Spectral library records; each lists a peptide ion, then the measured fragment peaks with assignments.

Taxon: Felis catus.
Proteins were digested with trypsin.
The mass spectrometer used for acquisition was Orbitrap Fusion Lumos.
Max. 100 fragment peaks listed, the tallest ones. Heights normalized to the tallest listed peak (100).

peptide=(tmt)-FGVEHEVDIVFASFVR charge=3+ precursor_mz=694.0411
101.071;10, 102.055;14 E immonium, 104.053;4, 107.583;4, 110.071;60 H immonium
110.354;4, 111.615;5, 115.155;5, 117.409;5, 119.081;6
120.081;38 F immonium, 122.119;5, 136.076;23, 150.084;6, 151.541;6
159.092;8, 167.081;11, 171.113;9, 175.119;14 y1, 178.237;23
195.113;11, 201.123;8 internal-VE-CO, 202.763;7, 211.961;8, 229.118;11 internal-VE
230.171;27 tag ion, 239.112;8 internal-EH-CO, 241.063;16, 248.181;8, 267.108;11 internal-EH
290.362;7, 339.119;11, 376.276;25, 400.219;81 b5^2, 458.739;8
464.741;55 b6^2, 499.270;9, 514.277;9 b7^2, 533.330;19 b3, 548.735;8
562.787;8 b8-H2O^2, 563.271;13, 571.788;99 b8^2, 579.324;14 y5, 586.339;10
588.295;17, 634.378;11 a4, 662.372;100 b4, 684.307;9, 716.355;12
721.855;9, 726.395;31 y6, 737.409;10, 787.396;16, 825.461;36 y7
858.474;10, 896.715;9, 916.440;19, 938.544;14 y8, 1053.573;42 y9
1152.644;21 y10
Match confidence: 99%